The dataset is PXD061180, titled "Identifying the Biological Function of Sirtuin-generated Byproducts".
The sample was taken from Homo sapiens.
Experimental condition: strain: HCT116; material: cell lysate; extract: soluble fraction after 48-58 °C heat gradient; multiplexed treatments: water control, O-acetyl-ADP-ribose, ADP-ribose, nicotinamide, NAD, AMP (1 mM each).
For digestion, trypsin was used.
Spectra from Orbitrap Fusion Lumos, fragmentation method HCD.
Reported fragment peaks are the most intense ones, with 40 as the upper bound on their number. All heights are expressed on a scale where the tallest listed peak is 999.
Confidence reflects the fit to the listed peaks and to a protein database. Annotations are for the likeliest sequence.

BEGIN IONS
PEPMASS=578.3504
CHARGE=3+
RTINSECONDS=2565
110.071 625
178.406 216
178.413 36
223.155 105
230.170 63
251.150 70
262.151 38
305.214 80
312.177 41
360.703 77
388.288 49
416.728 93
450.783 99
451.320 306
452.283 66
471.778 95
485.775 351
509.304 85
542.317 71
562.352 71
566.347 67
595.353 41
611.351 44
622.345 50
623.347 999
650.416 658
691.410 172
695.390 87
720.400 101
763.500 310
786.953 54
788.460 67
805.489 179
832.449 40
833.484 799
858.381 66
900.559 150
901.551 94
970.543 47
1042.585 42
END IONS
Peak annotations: Imm-H = 110.07, internal LH-28 = 223.16, internal LH = 251.15, cleaved tag = 305.21, y5^2+ = 450.78, y1 = 451.32, b1 = 452.28, b6^2+ = 485.78, b2 = 509.30, b7^2+ = 542.32, y2-17 = 562.35, a3 = 595.35, b3 = 623.35, y3 = 650.42, b4 = 720.40, y4 = 763.50, a5 = 805.49, b5 = 833.48, y5 = 900.56, b6 = 970.54
Shortlist: {"[TMTpro]-FGNPLHIAQK[TMTpro]": "near certain"}
Modified residues: a TMTpro tag on the N-terminus and a TMTpro tag on K10
Monoisotopic mass: 1732.0281 Da
Cleavages seen: 8 of 9
Neutral mass: 1732.029 Da